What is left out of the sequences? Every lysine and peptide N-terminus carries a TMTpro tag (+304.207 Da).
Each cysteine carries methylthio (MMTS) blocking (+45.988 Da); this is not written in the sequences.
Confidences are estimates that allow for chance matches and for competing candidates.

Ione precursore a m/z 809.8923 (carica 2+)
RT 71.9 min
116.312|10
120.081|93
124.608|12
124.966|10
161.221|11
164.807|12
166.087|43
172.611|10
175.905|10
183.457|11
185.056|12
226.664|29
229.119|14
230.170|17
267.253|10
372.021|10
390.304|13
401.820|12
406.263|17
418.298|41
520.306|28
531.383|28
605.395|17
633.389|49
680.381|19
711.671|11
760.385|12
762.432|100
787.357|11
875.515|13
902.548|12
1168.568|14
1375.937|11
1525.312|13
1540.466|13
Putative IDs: {"TGGLEIDSDFGGF": 0.99}
Chemical formula: C66[13C]7H108N14[15N]2O25 | Precursor mass error: -9.1 ppm | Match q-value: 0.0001 | Measured neutral mass: 1617.770 Da | Termini: one end was not made by the enzyme | Residues whose order the peaks leave open: D7-G12
Fragment annotation:
116.312|10 ?
120.081|93 Imm-F
124.608|12 ?
124.966|10 ?
161.221|11 ?
164.807|12 ?
166.087|43 y1
172.611|10 ?
175.905|10 ?
183.457|11 ?
185.056|12 ?
226.664|29 ?
229.119|14 internal-ID
230.170|17 ?
267.253|10 ?
372.021|10 ?
390.304|13 ?
401.820|12 ?
406.263|17 b1
418.298|41 ?
520.306|28 b3
531.383|28 ?
605.395|17 a4
633.389|49 b4
680.381|19 ?
711.671|11 ?
760.385|12 ?
762.432|100 b5
787.357|11 ?
875.515|13 b6
902.548|12 ?
1168.568|14 ?
1375.937|11 ?
1525.312|13 ?
1540.466|13 ?

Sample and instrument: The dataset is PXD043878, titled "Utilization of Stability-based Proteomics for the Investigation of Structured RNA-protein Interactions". The sample was sourced from Homo sapiens. Sample conditions: strain: LNCaP; material: nuclear lysate. Enzyme: trypsin. Recorded with HCD fragmentation (instrument: Orbitrap Exploris 480).